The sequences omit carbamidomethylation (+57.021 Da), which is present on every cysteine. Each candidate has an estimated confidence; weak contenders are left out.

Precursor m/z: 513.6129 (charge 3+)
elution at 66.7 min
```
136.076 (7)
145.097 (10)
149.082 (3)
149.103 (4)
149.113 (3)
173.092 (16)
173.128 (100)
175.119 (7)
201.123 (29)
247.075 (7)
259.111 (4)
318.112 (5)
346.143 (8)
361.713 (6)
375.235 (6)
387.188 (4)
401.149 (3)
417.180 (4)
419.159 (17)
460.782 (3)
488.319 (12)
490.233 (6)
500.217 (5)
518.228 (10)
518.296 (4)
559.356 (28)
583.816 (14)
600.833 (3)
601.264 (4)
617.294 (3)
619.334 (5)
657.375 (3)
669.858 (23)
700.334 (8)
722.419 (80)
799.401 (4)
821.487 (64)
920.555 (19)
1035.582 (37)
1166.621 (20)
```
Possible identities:
- TVTAMDVVYALK[Lactyl]R, probability 0.50
Precursor neutral mass: 1537.817 Da
Marked peaks: y1 (175.119); y2 (375.235); y3 (488.319); y4 (559.356); y5 (722.419); y5(2+) (361.713); y6 (821.487); y7 (920.555); y7(2+) (460.782); y8 (1035.582); y8(2+) (518.296); y9 (1166.621); y9(2+) (583.816); y10(2+) (619.334); y11(2+) (669.858); b2 (201.123); b6-18 (601.264); b7-18 (700.334); b8-18 (799.401); a2 (173.128); internal TA-28 (145.097); internal TA (173.092); internal MD (247.075); internal AMD (318.112); internal MDV (346.143); internal AMDV (417.180); internal TAMD (419.159); immonium Y (136.076)

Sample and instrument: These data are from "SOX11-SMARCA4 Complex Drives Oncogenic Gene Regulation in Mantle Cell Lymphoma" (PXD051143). Species of origin: Homo sapiens. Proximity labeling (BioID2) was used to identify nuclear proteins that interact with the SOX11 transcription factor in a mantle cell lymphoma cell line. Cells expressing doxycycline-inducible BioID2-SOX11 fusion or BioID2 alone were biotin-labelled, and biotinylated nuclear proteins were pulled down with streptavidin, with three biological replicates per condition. Conditions of this sample: strain: JVM2; material: nuclear protein extract; genotype: BioID2 only (control); treatment: doxycycline 0.1 ug/mL and biotin 50 uM; time: 24 h; extract: streptavidin pull-down of biotinylated proteins. Proteins were subjected to digestion with trypsin. Fragmentation: HCD; instrument: Orbitrap Fusion Lumos.